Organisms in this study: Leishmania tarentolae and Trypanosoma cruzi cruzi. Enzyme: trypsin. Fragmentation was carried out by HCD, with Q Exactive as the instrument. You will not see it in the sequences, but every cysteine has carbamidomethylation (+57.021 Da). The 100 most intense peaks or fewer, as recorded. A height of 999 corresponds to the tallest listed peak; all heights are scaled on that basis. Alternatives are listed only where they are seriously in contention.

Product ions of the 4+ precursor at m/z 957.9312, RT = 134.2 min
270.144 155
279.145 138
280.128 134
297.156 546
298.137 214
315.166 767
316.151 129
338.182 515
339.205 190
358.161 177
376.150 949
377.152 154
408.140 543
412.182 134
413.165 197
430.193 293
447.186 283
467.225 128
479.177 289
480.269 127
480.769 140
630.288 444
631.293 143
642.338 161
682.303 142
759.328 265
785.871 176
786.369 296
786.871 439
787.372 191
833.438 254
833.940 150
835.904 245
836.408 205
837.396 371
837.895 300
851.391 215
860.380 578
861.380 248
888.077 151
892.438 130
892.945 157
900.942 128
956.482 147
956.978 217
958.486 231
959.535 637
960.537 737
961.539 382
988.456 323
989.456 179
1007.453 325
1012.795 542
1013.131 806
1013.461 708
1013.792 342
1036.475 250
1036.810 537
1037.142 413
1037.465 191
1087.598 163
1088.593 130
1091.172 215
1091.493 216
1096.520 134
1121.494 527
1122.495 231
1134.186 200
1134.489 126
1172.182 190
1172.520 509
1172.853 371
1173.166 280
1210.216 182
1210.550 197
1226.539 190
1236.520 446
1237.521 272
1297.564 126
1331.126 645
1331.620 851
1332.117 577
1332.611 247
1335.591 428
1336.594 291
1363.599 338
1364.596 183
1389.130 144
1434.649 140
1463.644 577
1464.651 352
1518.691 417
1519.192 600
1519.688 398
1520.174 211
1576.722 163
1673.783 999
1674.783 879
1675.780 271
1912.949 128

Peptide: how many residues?
The peptide is 31 residues long.

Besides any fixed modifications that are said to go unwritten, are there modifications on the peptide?
Nope.

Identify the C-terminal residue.
Arginine [R].

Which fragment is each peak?
338.182 y2 +YR, 467.225 y3 +E, 630.288 y4 +Y, 759.328 y5 +E, 860.380 y6 +T, 1007.453 y7 +F, 1121.494 y8 +N, 1236.520 y9 +D, 1335.591 y10 +V, 1463.644 y11 +Q, 1576.722 y12 +I, 1673.783 y13 +P, 837.396 y13^2+, 1331.126 y21^2+, 1518.691 y24^2+ +PYD, 1012.795 y24^3+, 1036.475 y25^3+ +A, 1172.182 y28^3+ +DEY, 315.166 b3 +NSL, 430.193 b4 +D, 297.156 b3-18, 298.137 b3-17, 412.182 b4-18, 413.165 b4-17, 316.151 int. SLD, 339.205 int. PIQ, 358.161 int. LDE, 376.150 int. PYD, 408.140 int. DEY, 447.186 int. APYD, 479.177 int. DEYA, 377.152 int. PYD 13C, 631.293 y4 13C, 837.895 y13^2+ 13C, 861.380 y6 13C, 1013.131 y24^3+ 13C, 1013.461 y24^3+ 13C2, 1013.792 y24^3+ 13C3, 1036.810 y25^3+ 13C, 1037.142 y25^3+ 13C2, 1122.495 y8 13C, 1172.520 y28^3+ 13C, 1172.853 y28^3+ 13C2, 1237.521 y9 13C, 1331.620 y21^2+ 13C, 1332.117 y21^2+ 13C2, 1332.611 y21^2+ 13C3, 1336.594 y10 13C, 1464.651 y11 13C, 1519.192 y24^2+ 13C, 1519.688 y24^2+ 13C2, 1674.783 y13 13C, 1675.780 y13 13C2

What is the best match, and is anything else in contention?
NSLDEYAPYDPEKDSFFHPIQVDNFTEYEYR (prob. 99%)

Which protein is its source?
Small ribosomal subunit protein mS29 (LtaPh_1200400, A0A640KGW8, Leishmania tarentolae), residues 382 to 412.

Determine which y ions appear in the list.
y2, y3, y4, y5, y6, y7, y8, y9, y10, y11, y12, y13, y21, y24, y25 and y28.